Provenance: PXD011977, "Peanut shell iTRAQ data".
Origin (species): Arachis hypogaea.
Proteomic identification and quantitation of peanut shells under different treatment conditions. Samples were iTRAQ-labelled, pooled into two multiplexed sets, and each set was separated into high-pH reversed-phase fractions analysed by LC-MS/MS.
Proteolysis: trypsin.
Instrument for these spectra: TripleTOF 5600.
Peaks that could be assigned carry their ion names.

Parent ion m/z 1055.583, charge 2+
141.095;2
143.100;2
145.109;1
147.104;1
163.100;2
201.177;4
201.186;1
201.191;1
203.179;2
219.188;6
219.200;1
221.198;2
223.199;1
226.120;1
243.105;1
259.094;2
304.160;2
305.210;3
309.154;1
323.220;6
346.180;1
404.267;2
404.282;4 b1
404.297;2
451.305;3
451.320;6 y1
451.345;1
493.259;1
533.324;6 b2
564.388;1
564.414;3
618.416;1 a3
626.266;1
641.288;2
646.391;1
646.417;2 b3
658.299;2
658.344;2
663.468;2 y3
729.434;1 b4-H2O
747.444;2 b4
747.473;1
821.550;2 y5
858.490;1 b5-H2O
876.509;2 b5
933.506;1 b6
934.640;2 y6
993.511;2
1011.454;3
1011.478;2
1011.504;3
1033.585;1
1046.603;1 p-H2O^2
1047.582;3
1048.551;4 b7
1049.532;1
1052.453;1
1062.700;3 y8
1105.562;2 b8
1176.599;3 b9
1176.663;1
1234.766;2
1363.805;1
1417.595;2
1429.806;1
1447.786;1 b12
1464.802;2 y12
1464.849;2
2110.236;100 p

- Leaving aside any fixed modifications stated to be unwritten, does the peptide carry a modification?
  Yes, it carries an iTRAQ 8-plex tag on the N-terminus and an iTRAQ 8-plex tag on K15.

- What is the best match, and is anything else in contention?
  (+304.21)-VELTEGDGALGTVLK(+304.21)
P(correct): 99%
Could also be: none in contention